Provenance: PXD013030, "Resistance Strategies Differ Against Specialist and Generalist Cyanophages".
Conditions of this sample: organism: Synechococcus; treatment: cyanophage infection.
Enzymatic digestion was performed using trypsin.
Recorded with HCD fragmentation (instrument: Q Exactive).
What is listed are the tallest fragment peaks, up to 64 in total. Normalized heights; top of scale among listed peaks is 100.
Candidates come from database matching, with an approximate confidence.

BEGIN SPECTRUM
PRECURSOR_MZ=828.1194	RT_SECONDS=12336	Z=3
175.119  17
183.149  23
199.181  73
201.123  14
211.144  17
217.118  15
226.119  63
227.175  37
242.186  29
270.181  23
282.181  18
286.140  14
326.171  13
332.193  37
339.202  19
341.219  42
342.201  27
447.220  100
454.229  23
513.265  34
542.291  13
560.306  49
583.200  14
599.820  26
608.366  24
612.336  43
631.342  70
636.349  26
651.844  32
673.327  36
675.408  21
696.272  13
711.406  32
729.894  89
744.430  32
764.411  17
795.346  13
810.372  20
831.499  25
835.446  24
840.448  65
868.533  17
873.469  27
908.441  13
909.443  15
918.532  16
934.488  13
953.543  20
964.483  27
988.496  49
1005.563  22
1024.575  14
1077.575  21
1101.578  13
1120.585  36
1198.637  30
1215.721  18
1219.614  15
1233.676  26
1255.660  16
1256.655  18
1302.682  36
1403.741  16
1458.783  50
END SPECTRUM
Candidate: [+57.0215]-LVAGDVVELAPQLDSSGVSSVLAAK (0.75)
Neutral mass: 2481.336 Da
Annotation: 201.123 -> y2-NH3+; 242.186 -> a2+; 270.181 -> b2+; 282.181 -> int(LAP); 339.202 -> int(PQL); 341.219 -> b3+; 342.201 -> int(VEL); 454.229 -> int(PQLD); 513.265 -> b5+; 612.336 -> b6+; 675.408 -> y7+; 711.406 -> b7+; 729.894 -> y15++; 831.499 -> y9+; 840.448 -> b8+; 918.532 -> y10+; 953.543 -> b9+; 1005.563 -> y11+; 1024.575 -> b10+; 1120.585 -> y12+; 1233.676 -> y13+; 1458.783 -> y15+